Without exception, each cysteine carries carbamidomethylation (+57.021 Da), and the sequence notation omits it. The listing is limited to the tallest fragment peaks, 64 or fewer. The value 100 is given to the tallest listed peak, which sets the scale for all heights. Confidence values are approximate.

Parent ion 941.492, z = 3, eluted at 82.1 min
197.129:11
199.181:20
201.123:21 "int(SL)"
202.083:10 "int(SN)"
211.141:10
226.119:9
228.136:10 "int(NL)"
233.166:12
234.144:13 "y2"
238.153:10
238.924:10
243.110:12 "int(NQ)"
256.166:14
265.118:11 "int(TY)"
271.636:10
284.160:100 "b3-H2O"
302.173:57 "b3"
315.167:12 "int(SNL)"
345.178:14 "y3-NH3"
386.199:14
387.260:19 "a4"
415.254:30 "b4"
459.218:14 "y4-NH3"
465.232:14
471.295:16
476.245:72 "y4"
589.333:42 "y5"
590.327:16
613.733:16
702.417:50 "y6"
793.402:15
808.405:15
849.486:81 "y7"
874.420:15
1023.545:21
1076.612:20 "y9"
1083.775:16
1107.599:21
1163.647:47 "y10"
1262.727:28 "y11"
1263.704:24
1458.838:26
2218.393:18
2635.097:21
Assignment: STLIYDGSSLTSATYVSNLFLLNQSK
P(correct): 0.90
Formula: C126H200N30O43
Theoretical neutral mass: 2821.4386 Da
Cleavages seen: 10 of 25
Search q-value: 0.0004
Neutral mass: 2821.454 Da

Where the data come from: Digestion enzyme: trypsin. The fragmentation method was HCD.